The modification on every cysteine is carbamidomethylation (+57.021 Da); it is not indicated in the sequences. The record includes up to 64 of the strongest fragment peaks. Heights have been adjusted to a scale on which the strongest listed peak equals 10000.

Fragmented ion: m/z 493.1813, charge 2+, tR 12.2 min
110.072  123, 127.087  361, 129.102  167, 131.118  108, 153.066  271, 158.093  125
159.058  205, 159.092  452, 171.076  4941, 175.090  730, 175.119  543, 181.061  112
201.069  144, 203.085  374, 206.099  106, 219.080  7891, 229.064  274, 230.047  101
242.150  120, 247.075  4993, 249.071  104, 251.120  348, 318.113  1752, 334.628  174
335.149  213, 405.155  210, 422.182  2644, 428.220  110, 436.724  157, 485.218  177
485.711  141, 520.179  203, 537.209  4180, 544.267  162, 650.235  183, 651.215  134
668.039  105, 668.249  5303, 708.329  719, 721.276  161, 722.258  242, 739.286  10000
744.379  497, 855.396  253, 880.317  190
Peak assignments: 175.119 y1 +R | 335.149 y2 +C | 422.182 y3 +S | 537.209 y4 +D | 668.249 y5 +M | 334.628 y5^2+ | 739.286 y6 +A | 247.075 b2 +DM | 318.113 b3 +A | 651.215 b6 +MDS | 158.093 y1-NH3 | 405.155 y3-NH3 | 520.179 y4-NH3 | 650.235 y5-H2O | 721.276 y6-H2O | 722.258 y6-NH3 | 229.064 b2-H2O | 219.080 a2 | 175.090 int(MA-CO) | 203.085 int(MA)
Best hit: DMAMDSCR, 99%
Modified residues: only the fixed ones
Molecular formula: C35H60N12O15S3
Theoretical neutral mass: 984.3463 Da
Mass error: +1.7 ppm
Matched intensity: 80%
Cleavages seen: 6 of 7
Protein: Multifunctional procollagen lysine hydroxylase and glycosyltransferase LH3 (Plod3, Q9R0E1)
Order taken from the database: D1-M2

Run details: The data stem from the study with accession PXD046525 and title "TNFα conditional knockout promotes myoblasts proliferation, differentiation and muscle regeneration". The analysed material came from Mus musculus. Sample details: material: primary myoblasts; genotype: floxed control (Tnf flox); time: 2 days differentiation; extract: nuclear protein fraction. Protease used: trypsin. Spectra were acquired by HCD fragmentation; the instrument was Orbitrap Exploris 480.